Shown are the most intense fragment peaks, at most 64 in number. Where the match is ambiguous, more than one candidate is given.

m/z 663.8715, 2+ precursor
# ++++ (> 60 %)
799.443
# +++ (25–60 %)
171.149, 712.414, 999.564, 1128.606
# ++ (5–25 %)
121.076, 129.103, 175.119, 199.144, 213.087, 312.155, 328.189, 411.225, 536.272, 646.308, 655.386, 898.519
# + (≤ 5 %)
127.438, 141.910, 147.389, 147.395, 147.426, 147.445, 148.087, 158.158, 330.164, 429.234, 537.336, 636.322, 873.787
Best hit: VVETVSGPGALAAR, very high
Modifications: none
Theoretical neutral mass: 1325.7303 Da
Mass error: -1.4 ppm
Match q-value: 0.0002
From protein: AT-rich interactive domain-containing protein 2 isoform X1 (LOC113499900, A0A7E5W7T4)
Location: 507-520
Organism: Trichoplusia ni
Measured neutral mass: 1325.728 Da
Stretches of unproven order: P8-A13
Peaks accounted for:
mz,ion
175.119,y1 +R
655.386,y7
712.414,y8 +G
799.443,y9 +S
898.519,y10 +V
999.564,y11 +T
1128.606,y12 +E
199.144,b2 +VV
328.189,b3 +E
429.234,b4 +T
411.225,b4-H2O
171.149,a2
312.155,internal-VET-H2O
330.164,internal-VET

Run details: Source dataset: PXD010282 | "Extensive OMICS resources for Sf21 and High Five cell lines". Species in the dataset: Spodoptera frugiperda and Trichoplusia ni. Experimental condition: strain: High Five; material: cells; extract: tryptic peptides, high pH reversed-phase prefractionated; method: MaxQuant Andromeda peak list, HCD FTMS. enzyme=trypsin. Peaks come from MaxQuant's processed lists, in which most multiply charged fragments are given as 1+.